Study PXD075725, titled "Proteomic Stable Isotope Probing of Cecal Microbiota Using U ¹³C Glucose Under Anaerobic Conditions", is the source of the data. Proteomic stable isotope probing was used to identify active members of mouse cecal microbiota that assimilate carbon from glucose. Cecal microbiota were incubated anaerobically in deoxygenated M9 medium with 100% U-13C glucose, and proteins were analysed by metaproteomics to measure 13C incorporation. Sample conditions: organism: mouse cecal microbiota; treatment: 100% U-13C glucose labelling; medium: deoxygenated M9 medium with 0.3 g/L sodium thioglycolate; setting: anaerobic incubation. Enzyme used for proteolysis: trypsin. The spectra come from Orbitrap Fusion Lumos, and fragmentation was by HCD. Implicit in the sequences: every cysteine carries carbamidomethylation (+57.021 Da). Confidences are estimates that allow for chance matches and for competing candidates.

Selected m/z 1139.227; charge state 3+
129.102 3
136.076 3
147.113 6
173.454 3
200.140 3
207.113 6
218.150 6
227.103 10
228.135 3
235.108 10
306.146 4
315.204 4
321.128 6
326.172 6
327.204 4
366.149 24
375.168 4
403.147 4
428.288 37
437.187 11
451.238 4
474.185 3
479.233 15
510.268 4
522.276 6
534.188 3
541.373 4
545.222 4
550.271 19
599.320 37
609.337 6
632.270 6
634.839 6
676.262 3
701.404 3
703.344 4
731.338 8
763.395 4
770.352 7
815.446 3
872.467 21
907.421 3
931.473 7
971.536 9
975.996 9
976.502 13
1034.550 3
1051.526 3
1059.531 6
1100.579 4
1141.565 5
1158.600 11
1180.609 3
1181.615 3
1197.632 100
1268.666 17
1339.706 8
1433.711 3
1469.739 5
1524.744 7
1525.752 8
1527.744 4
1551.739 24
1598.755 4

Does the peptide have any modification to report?
No, none to report.

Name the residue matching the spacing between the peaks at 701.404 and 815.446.
The residue mass of asparagine (N) is 114.043, which matches the gap of 114.042.

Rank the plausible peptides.
AYMIAPNGLQVGQTVMSGEEAAPEVGNCLPLAK, 99%

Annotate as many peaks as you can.
129.102,y1-H2O
136.076,immonium Y
147.113,y1
200.140,y2-H2O
207.113,a2
218.150,y2
227.103,int(PE)
228.135,int(QV)
235.108,b2
326.172,int(PEV)
366.149,b3
375.168,int(VMSG)
403.147,int(SGEE)
428.288,y4
451.238,a4
479.233,b4
510.268,int(PNGLQ)
522.276,a5
541.373,y5
550.271,b5
599.320,y11^2
609.337,int(PNGLQV)
634.839,y12^2
701.404,y6
815.446,y7
872.467,y8
931.473,b9
971.536,y9
1059.531,b10
1100.579,y10
1141.565,b11-NH3
1158.600,b11
1180.609,y11-NH3
1181.615,y11-NH3 M+1
1197.632,y11
1268.666,y12
1339.706,y13
1433.711,y28^2

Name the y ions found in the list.
y1, y2, y4, y5, y6, y7, y8, y9, y10, y11, y12, y13 and y28.